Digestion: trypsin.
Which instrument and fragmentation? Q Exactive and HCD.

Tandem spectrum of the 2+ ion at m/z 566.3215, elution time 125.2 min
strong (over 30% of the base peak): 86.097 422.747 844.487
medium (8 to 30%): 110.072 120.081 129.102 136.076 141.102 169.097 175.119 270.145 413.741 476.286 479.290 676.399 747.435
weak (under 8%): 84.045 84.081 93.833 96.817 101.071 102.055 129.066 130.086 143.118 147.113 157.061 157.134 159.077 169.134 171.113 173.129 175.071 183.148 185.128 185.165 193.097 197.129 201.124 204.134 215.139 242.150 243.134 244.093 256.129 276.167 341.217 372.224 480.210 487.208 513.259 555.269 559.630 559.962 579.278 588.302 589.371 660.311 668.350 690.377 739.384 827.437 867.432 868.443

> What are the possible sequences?
SSLPASLSLTR
Assignment confidence: 99%

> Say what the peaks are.
86.097: Imm-L/I
141.102: int PA-CO
157.061: b2-H2O
159.077: int AS
169.097: int PA
173.129: int SL-CO
175.071: b2
175.119: y1
197.129: int LT-H2O
201.124: int SL
215.139: int LT
256.129: int PAS
270.145: b3-H2O
276.167: y2
372.224: y3-NH3
413.741: y8-H2O++
422.747: y8++
476.286: y4
479.290: y9++
589.371: y5
676.399: y6
747.435: y7
844.487: y8

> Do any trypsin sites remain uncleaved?
No, none.

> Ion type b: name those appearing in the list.
b2.

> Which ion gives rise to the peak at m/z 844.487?
m/z 844.487 is labelled y8, which refers to the last 8 residues (PASLSLTR), charge 1+.